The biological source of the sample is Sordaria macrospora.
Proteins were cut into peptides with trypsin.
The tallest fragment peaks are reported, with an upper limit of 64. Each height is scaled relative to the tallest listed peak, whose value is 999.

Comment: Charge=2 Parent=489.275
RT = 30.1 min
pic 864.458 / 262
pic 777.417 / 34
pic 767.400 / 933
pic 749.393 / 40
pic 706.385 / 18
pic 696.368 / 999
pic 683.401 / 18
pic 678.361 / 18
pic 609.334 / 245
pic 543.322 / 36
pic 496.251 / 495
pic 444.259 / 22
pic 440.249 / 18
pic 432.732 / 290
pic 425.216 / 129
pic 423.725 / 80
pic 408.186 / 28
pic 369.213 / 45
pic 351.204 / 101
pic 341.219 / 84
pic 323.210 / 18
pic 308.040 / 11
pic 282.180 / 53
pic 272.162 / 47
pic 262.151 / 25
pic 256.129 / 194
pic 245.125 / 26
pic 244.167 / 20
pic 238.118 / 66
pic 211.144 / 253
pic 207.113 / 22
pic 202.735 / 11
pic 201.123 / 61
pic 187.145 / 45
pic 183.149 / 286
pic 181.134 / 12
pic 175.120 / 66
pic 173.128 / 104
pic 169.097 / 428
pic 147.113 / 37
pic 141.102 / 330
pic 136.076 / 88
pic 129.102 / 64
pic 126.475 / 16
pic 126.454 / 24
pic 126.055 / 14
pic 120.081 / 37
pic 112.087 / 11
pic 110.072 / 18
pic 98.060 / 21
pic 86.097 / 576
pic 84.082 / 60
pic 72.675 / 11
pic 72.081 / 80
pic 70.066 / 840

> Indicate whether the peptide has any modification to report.
No reportable modification.

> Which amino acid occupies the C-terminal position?
R = arginine.

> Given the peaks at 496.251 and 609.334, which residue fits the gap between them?
The difference is 113.083, which corresponds to leucine or isoleucine (L/I), residue mass 113.084.

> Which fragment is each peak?
175.120: y1; 262.151: y2; 425.216: y3; 496.251: y4; 609.334: y5; 696.368: y6; 767.400: y7; 864.458: y8; 432.732: y8^2; 211.144: b2; 282.180: b3; 369.213: b4; 245.125: y2-17; 408.186: y3-17; 678.361: y6-18; 749.393: y7-18; 423.725: y8-18^2; 351.204: b4-18; 183.149: a2; 341.219: a4; 141.102: internal PA-28; 169.097: internal PA; 173.128: internal SI-28; 201.123: internal SI; 238.118: internal PAS-18; 256.129: internal PAS; 272.162: internal ASI; 440.249: internal PASIA; 70.066: Imm-P; 86.097: Imm-L/I; 112.087: Imm-R-17; 136.076: Imm-Y

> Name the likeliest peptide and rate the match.
LPASIAYSR, probability 99%

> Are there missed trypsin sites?
No site was missed.

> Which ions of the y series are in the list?
y1, y2, y3, y4, y5, y6, y7 and y8.